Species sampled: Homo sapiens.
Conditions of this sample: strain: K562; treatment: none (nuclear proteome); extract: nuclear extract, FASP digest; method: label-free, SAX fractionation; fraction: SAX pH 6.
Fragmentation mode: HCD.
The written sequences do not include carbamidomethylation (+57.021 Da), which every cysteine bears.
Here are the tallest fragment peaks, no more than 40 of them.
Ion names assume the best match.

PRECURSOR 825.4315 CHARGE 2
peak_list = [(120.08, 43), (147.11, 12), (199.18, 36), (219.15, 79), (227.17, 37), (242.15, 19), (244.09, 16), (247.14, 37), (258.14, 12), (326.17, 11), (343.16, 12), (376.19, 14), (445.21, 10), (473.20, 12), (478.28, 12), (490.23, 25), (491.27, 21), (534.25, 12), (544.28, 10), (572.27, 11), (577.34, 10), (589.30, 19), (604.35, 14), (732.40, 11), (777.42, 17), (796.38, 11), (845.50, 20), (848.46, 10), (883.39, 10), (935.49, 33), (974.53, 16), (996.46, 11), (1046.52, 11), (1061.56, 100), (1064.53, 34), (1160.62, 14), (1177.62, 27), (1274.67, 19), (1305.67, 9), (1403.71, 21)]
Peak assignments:
mz,ion
147.11,y1 +K
491.27,y4 +CAI
604.35,y5 +L
732.40,y6 +Q
845.50,y7 +L
974.53,y8 +E
1061.56,y9 +S
1160.62,y10 +V
1274.67,y11 +N
1403.71,y12 +E
247.14,b2 +FV
376.19,b3 +E
490.23,b4 +N
589.30,b5 +V
1046.52,b9
473.20,b4-NH3
572.27,b5-NH3
219.15,a2
242.15,LQ internal
244.09,EN internal
343.16,VEN internal
120.08,immonium F
Peptide candidates: {"FVENVSELQLCAIK": "99%"}
Formula: C73H120N18O23S; Theoretical neutral mass: 1648.8494 Da; Intensity explained: 64%; Protein: Nipped-B-like protein (NIPBL, Q6KC79); Position in protein: 1423-1436; Organism: Homo sapiens; Stretches of unproven order: F1-V2, C11-I13